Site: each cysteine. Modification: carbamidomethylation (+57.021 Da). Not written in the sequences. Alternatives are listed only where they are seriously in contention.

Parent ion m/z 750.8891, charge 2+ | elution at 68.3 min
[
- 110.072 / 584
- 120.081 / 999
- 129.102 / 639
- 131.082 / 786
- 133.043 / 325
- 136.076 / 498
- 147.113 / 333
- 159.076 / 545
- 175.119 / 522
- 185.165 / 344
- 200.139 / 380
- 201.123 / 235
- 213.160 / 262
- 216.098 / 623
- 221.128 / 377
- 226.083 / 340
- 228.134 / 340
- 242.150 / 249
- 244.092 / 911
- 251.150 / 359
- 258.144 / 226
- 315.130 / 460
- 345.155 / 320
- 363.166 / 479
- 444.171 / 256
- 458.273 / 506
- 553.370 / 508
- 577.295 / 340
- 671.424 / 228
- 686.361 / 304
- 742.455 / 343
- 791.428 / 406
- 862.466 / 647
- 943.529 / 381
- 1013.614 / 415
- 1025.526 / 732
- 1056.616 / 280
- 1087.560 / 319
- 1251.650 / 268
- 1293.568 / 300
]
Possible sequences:
- FTNLYATLSSQQK (confident, 99%)
Modified residues: none
Calculated mass: 1499.7620 Da
Explained intensity: 35%
Backbone bonds with an ion: 6 of 12
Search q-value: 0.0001
Source protein: Eukaryotic initiation factor 5C (GL50803_007522, A8BL07)
Position in protein: 187-199
Order taken from the database: F1-N3, T7-L8, S9-Q12
Identified fragments: y(1) at 147.113, y(5) at 577.295, y(7) at 791.428, y(8) at 862.466, y(9) at 1025.526, b(3) at 363.166, y(1)-H2O at 129.102, y(2)-NH3 at 258.144, b(3)-H2O at 345.155, a(2) at 221.128, Imm-F at 120.081, Imm-Y at 136.076

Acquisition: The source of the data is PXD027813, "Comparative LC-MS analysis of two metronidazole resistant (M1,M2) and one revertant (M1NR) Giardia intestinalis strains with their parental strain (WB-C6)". Sample source (organism): Giardia lamblia ATCC 50803. Trophozoites grown to 80% confluence in TYI-S-33, PBS-washed pellets lysed in octyl glucopyranoside/6 M urea, reduced, alkylated, on-filter trypsin digest; label-free 150 min C18 reversed-phase gradient on Q Exactive Plus Orbitrap. Sample details: material: trophozoite cells; medium: TYI-S-33; strain: WB-C6; genotype: parental, metronidazole sensitive. Cleavage enzyme: trypsin. Fragmentation: HCD; instrument: Q Exactive Plus.